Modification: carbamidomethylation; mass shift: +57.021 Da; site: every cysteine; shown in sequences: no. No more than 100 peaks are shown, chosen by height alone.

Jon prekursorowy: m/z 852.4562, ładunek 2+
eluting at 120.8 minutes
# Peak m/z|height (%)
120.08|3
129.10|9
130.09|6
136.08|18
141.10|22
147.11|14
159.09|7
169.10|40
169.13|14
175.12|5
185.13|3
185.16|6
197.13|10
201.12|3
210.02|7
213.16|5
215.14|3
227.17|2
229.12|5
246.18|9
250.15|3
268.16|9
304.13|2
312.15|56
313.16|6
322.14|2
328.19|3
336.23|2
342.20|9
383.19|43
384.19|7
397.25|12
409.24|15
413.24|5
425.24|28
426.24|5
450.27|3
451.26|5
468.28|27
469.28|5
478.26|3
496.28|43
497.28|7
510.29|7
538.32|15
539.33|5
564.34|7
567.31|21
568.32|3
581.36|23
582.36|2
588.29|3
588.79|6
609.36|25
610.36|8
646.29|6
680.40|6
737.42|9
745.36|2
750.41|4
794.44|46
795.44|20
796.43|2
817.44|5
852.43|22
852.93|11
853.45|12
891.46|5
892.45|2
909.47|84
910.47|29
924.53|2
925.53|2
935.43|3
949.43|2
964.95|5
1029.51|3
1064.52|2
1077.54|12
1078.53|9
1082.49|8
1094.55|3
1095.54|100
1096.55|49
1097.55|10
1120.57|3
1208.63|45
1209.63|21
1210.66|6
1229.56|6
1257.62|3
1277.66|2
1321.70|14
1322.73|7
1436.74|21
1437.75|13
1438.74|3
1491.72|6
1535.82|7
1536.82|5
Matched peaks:
m/z 1095.54: y10
m/z 909.47: y9
m/z 312.15: internal-PVD
m/z 1096.55: y10 isotope
m/z 794.44: y8
m/z 1208.63: y11
m/z 496.28: b5
m/z 383.19: b4
m/z 169.10: b2
m/z 910.47: y9 isotope
m/z 425.24: internal-PVDL
m/z 468.28: a5
m/z 609.36: b6
m/z 581.36: a6
m/z 141.10: a2
m/z 1209.63: y11 isotope
m/z 567.31: y5
m/z 1436.74: y13
m/z 795.44: y8 isotope
m/z 136.08: immonium Y
m/z 538.32: internal-PVDLL
m/z 409.24: y3
m/z 147.11: y1
m/z 169.13: internal-PV-CO
m/z 1321.70: y12
m/z 1437.75: y13 isotope
m/z 1077.54: y10-H2O
m/z 197.13: internal-PV
m/z 1097.55: y10 2nd isotope
m/z 268.16: b3
m/z 1078.53: y10-H2O isotope
m/z 342.20: internal-DLL
m/z 246.18: y2
m/z 129.10: y1-H2O
m/z 737.42: y7
m/z 610.36: b6 isotope
m/z 497.28: b5 isotope
m/z 384.19: b4 isotope
m/z 159.09: immonium W
m/z 510.29: y4
m/z 130.09: y1-NH3
m/z 313.16: internal-PVD isotope
m/z 680.40: y6
m/z 469.28: a5 isotope
m/z 426.24: internal-PVDL isotope
m/z 229.12: internal-DL
m/z 891.46: y9-H2O
m/z 539.33: internal-PVDLL isotope
m/z 328.19: internal-VDL
m/z 250.15: b3-H2O
m/z 478.26: b5-H2O
m/z 1120.57: b11-NH3
m/z 568.32: y5 isotope
m/z 201.12: internal-DL-CO
m/z 1438.74: y13 2nd isotope
m/z 322.14: internal-GTY
m/z 582.36: a6 isotope
m/z 1277.66: b13-H2O
m/z 304.13: internal-GTY-H2O
m/z 227.17: internal-LL
Leading candidate: APVDLLWN(deam)GGIGTYVK [secure]
Mass error: +2.8 ppm
Share of listed intensity explained: 83%
Cleavages seen: 14 of 15
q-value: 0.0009
Protein match: NAD-specific glutamate dehydrogenase (gdhB, Q9HZE0)
Protein positions: 1092-1107
Taxon: Pseudomonas aeruginosa
Observed mass: 1702.898 Da

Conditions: The specimen is from Pseudomonas aeruginosa PAO1. Cells lysed by sonication; protein precipitated with ammonium acetate in methanol, reduced, alkylated and digested with trypsin; nanoLC-MS/MS on an EASY-nLC 1000 with a Q Exactive Plus, label-free shotgun proteomics. Conditions of this sample: strain: PAO1; material: cell lysate; medium: iron-starvation medium. The digest was prepared with trypsin.